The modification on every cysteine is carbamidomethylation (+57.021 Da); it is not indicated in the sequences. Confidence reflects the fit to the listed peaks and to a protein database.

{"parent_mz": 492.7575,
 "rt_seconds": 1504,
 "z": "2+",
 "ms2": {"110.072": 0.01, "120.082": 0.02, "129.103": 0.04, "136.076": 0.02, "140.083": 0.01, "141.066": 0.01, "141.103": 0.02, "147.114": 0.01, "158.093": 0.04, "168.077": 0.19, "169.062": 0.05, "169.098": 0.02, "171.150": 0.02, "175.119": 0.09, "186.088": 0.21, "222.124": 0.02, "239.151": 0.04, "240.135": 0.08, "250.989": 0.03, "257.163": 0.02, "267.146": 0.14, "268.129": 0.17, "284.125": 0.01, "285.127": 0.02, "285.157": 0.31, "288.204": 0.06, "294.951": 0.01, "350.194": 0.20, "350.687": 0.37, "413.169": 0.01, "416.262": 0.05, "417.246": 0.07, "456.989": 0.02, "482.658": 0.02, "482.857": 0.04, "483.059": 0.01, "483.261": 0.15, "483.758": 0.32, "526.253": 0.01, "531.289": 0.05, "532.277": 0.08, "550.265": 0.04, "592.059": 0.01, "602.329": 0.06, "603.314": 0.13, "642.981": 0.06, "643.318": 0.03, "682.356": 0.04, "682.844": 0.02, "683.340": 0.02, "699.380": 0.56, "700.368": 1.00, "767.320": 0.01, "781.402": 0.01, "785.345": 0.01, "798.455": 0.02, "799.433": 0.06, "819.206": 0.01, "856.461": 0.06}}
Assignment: QGVPADQ[+0.9840]LR
Estimated probability: 90%
Modifications: deamidation on Q7
Precursor mass error: -3.2 ppm
Intensity explained: 67%
Bonds covered: 8 of 8
Organism: Homo sapiens
Order not fixed by the main ion series: none
Explained peaks: {"141.103": "internal PA-CO", "158.093": "a(2)+", "168.077": "b(2)-H2O+", "169.062": "b(2)-NH3+", "169.098": "internal PA", "175.119": "y(1)+", "186.088": "b(2)+", "257.163": "a(3)+", "267.146": "b(3)-H2O+", "268.129": "b(3)-NH3+", "284.125": "internal PAD", "285.157": "b(3)+", "288.204": "y(2)+", "350.687": "y(6)++", "413.169": "internal PADQ[+0.9840]", "417.246": "y(3)+", "483.758": "precursor-H2O++", "526.253": "internal PADQ[+0.9840]L", "532.277": "y(4)+", "550.265": "b(6)-H2O+", "603.314": "y(5)+", "682.356": "y(6)-H2O+", "683.340": "y(6)-NH3+", "700.368": "y(6)+", "799.433": "y(7)+", "856.461": "y(8)+"}

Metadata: The material is from Homo sapiens. enzyme=trypsin. Precursors were fragmented using HCD.